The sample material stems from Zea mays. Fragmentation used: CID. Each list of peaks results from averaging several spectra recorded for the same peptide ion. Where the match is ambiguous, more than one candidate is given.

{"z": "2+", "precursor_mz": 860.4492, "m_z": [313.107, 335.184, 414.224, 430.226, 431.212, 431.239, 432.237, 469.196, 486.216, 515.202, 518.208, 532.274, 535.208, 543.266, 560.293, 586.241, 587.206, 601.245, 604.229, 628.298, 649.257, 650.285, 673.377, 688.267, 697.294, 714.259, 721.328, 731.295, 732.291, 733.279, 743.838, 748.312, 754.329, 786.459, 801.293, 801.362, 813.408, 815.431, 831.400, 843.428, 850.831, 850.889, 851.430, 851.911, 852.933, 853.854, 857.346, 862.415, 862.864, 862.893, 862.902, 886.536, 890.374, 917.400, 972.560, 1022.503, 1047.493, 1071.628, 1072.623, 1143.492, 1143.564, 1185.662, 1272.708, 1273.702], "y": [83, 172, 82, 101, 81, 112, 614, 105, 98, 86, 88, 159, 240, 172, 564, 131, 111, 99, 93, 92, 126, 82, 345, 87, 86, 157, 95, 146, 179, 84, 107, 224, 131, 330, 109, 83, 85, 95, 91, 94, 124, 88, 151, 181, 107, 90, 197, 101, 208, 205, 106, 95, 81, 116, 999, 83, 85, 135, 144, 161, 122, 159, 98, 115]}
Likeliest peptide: FDANSNVSVIIQPTSK 99%
Modifications: none
Molecular formula: C75H122N20O26
Share of listed intensity explained: 51%
Bonds covered: 9 of 15
Order not shown by the fragments: F1-N4, S8-V9, T14-K16
What each peak is: y3 335.184; y4 432.237; y5 560.293; y6 673.377; y7 786.459; y9 972.560; y10 1071.628; y11 1185.662; y12 1272.708; b5 535.208; b7 748.312; b10 1047.493; y4-H2O 414.224; y5-NH3 543.266; b7-NH3 731.295; b11-NH3 1143.564; precursor-H2O²⁺ 851.430; precursor-NH3²⁺ 851.911; y10 M+1 1072.623; y12 M+1 1273.702